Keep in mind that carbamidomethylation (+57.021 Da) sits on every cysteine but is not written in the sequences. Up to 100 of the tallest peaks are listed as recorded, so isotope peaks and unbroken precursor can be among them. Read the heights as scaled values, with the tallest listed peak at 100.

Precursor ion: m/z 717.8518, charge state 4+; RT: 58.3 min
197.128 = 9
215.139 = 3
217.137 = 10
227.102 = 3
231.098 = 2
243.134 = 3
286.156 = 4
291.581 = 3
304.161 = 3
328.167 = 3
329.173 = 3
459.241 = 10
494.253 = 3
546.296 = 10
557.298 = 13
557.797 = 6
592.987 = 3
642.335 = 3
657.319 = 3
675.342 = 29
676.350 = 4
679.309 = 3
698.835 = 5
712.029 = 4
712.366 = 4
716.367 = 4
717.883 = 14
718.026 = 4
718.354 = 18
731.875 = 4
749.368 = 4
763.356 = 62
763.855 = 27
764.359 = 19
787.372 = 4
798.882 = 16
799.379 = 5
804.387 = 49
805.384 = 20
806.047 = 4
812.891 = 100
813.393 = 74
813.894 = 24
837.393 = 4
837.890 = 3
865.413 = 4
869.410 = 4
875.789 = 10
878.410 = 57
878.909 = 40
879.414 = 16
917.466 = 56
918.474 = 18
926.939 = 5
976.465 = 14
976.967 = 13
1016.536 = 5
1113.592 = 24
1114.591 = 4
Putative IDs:
1. VWAHYEERPVEEVMPVLEEK(+114.04)ER (99%)
Elemental formula: C127H194N34O40S
Intensity explained: 85%
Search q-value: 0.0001
Ion assignments:
197.128: int(PV)
215.139: int(LE-CO)
243.134: int(LE)
286.156: b2
304.161: y2
328.167: int(VMP)
459.241: y6 2+
494.253: b4
546.296: y3
557.298: y8 2+
557.797: y8 2+ M+1
657.319: b5
675.342: y4
676.350: y4 M+1
698.835: b11 2+
763.356: b12 2+
763.855: b12 2+ M+1
764.359: b12 2+ M+2
804.387: y5
805.384: y5 M+1
812.891: b13 2+
813.393: b13 2+ M+1
813.894: b13 2+ M+2
869.410: b14-H2O 2+
878.410: b14 2+
878.909: b14 2+ M+1
879.414: b14 2+ M+2
917.466: y6
918.474: y6 M+1
926.939: b15 2+
976.465: b16 2+
976.967: b16 2+ M+1
1016.536: y7
1113.592: y8
1114.591: y8 M+1

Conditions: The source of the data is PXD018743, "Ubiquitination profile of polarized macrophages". Sample from Mus musculus. Sample details: material: macrophages; treatment: lipopolysaccharide; extract: K-ε-GG ubiquitin remnant peptide enrichment. Proteins were cut into peptides with trypsin. Acquisition details: instrument Q Exactive, fragmentation HCD.